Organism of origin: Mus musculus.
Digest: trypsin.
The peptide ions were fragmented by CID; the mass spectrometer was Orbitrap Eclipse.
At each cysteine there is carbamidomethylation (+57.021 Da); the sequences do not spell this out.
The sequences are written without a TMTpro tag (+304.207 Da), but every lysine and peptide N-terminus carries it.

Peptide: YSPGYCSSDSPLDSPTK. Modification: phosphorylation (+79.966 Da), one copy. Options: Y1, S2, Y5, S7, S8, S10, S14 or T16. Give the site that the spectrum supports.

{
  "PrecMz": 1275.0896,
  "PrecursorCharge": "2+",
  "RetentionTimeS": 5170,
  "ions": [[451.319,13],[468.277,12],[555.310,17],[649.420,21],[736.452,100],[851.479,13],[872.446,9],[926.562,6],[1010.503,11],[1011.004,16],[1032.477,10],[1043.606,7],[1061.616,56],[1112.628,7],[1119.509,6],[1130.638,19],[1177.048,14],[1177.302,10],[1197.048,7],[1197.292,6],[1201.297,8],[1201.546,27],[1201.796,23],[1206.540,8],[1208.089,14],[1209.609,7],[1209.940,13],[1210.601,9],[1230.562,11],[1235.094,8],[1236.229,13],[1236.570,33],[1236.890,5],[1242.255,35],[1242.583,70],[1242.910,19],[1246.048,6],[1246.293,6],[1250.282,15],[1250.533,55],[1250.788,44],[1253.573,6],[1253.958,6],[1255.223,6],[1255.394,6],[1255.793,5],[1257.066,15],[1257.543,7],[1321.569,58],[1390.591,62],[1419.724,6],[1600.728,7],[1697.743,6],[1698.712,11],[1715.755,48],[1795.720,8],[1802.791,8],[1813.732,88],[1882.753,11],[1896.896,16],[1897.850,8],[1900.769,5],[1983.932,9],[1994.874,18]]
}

S10 bears the modification, and the peptide is YSPGYCSSDS[+79.9663]PLDSPTK. Judged by b8+ at 1206.540 and b9+ at 1321.569, the fit is to S10 and not to S8. b7+ at 1119.509, b8+ at 1206.540 and b9+ at 1321.569 can be explained by S10 but not by S7. y4+ at 736.452, y7+ at 1061.616 and b13+ at 1813.732: consistent with S10, not with S14.

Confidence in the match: 0.99
Fragment matches:
  451.319 y1+ +K
  649.420 y3+ +PT
  736.452 y4+ +S
  851.479 y5+ +D
  1061.616 y7+ +PL
  1994.874 y15+
  468.277 b1+ +Y
  555.310 b2+ +S
  872.446 b5+ +PGY
  1032.477 b6+ +C
  1119.509 b7+ +S
  1206.540 b8+ +S
  1321.569 b9+ +D
  1698.712 b12+ +S[+79.9663]PL
  1813.732 b13+ +D
  1900.769 b14+ +S
  1043.606 y7-H2O+
  1130.638 y8-H3PO4+
  1210.601 y8-H2O+
  1419.724 y11-H3PO4+
  1896.896 y15-H3PO4+
  1983.932 y16-H3PO4+
  1390.591 b10-H3PO4+
  1600.728 b12-H3PO4+
  1715.755 b13-H3PO4+
  1795.720 b13-H2O+
  1802.791 b14-H3PO4+
  1882.753 b14-H2O+